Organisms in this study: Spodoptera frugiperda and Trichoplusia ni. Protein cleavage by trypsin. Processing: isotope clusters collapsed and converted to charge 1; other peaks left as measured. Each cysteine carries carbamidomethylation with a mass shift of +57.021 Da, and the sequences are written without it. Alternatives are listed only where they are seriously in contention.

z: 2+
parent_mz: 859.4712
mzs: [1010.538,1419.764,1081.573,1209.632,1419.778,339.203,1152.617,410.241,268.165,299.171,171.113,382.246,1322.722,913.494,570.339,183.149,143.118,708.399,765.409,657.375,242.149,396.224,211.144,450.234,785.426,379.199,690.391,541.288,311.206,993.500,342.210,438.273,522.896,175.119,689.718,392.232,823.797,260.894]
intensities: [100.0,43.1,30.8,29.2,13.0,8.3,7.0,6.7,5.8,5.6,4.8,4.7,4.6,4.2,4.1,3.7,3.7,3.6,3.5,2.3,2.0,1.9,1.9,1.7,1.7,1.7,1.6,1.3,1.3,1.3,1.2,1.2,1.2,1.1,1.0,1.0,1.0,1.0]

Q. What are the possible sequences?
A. {"GLQPLGAAPGAQSPAVQR": "99%"}

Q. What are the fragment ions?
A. 143.118 [a2], 171.113 [b2], 175.119 [y1], 183.149 [PL-CO internal], 211.144 [PL internal], 242.149 [LQ internal], 268.165 [PLG internal], 299.171 [b3], 339.203 [LQP internal], 379.199 [b4-NH3], 396.224 [b4], 410.241 [PLGAA internal], 541.288 [y11++], 570.339 [y5], 657.375 [y6], 690.391 [b8-H2O], 708.399 [b8], 765.409 [y16-H2O++], 785.426 [y7], 913.494 [y9], 993.500 [y10-NH3], 1010.538 [y10], 1081.573 [y11], 1152.617 [y12], 1209.632 [y13], 1322.722 [y14], 1419.764 [y15]

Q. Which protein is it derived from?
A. Kinesin-like protein KIF21A (LOC113502230, A0A7E5WFQ2, Trichoplusia ni), residues 1083 to 1100.

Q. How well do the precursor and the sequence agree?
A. theoretical_mz=859.4708; error=+0.4 ppm.

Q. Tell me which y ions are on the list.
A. y1, y5, y6, y7, y9, y10, y11, y12, y13, y14 and y15.